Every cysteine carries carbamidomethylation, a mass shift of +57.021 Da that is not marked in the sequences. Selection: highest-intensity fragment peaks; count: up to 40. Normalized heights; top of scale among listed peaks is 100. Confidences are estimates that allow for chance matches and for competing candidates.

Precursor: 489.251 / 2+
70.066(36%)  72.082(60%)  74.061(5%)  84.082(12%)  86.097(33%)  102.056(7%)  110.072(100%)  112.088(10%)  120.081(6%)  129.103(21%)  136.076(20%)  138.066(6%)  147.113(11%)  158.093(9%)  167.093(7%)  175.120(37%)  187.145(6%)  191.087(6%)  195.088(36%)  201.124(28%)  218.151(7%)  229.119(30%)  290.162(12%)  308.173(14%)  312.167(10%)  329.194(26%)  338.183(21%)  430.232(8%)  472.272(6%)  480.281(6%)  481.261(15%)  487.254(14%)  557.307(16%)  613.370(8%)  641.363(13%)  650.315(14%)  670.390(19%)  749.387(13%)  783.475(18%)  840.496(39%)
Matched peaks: 147.113 y1 +K, 218.151 y2 +A, 430.232 y4 +PD, 487.254 y5 +G, 650.315 y6 +Y, 749.387 y7 +V, 229.119 b2 +VE, 129.103 y1-H2O, 201.124 a2, 70.066 P immonium, 72.082 V immonium, 84.082 K-NH3 immonium, 102.056 E immonium, 136.076 Y immonium
Hits:
1. VEVYGPDAK, probability 0.99
Modified residues: none
Monoisotopic mass: 976.4866 Da
Intensity explained: 37%
Bonds covered: 6 of 8
Organism: Streptomyces rimosus

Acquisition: organism=Streptomyces rimosus subsp. rimosus. The sample: material: cells. Digestion protease: trypsin. For these measurements the instrument was Q Exactive HF. These are deconvoluted peaks, so an ion of higher charge, the precursor included, can appear at its 1+ m/z.